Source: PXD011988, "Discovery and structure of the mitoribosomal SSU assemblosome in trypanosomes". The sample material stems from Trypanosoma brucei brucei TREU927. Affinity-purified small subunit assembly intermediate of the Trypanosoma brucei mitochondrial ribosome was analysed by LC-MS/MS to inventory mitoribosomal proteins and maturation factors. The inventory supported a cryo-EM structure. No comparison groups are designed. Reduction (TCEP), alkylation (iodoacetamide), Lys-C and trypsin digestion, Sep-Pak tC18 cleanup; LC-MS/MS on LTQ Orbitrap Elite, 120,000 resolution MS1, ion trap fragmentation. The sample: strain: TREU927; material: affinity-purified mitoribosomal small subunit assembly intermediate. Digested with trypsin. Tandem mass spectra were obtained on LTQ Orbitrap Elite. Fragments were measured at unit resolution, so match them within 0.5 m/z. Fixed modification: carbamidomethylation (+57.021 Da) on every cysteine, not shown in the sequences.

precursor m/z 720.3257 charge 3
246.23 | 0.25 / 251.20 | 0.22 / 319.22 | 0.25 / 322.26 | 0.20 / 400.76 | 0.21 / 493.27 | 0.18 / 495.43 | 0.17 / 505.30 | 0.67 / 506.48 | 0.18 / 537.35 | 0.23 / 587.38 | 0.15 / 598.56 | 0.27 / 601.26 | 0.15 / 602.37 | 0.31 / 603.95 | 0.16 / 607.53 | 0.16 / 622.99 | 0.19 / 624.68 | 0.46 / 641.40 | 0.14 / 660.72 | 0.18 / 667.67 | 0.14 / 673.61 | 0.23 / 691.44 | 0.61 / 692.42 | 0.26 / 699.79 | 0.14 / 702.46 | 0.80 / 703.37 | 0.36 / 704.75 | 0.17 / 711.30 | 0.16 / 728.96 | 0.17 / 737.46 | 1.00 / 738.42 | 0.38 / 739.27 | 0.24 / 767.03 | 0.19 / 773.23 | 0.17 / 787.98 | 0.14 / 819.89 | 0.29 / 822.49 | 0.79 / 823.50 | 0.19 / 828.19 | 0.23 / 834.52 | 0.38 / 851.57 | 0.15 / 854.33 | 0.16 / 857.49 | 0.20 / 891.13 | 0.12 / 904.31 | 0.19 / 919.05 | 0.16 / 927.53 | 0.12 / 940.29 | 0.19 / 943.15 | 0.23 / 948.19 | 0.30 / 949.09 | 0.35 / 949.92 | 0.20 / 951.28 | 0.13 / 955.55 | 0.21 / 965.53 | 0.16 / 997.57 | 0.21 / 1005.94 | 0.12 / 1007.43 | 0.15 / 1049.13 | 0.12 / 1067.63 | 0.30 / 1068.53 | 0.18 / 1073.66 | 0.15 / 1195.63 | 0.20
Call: YTPMMLNIQNMMWWN[Deamidated]GK (probable)
Monoisotopic mass: 2157.9508 Da; Precursor error: +2.1 ppm; Matched intensity: 39%; Taxon: Trypanosoma brucei; Neutral mass: 2157.955 Da; Order taken from the database: Y1-T2, P3-M4, M5-L6, N15-K17
Peak assignments: 319.22 = y3, 493.27 = b4, 505.30 = y4, 506.48 = y4 isotope, 598.56 = y9^2+, 603.95 = b10^2+, 691.44 = y5, 692.42 = y5 isotope, 737.46 = b6, 738.42 = b6 isotope, 822.49 = y6, 823.50 = y6 isotope, 828.19 = b13^2+, 851.57 = b7, 948.19 = y15^2+, 1067.63 = y8, 1068.53 = y8 isotope, 1195.63 = y9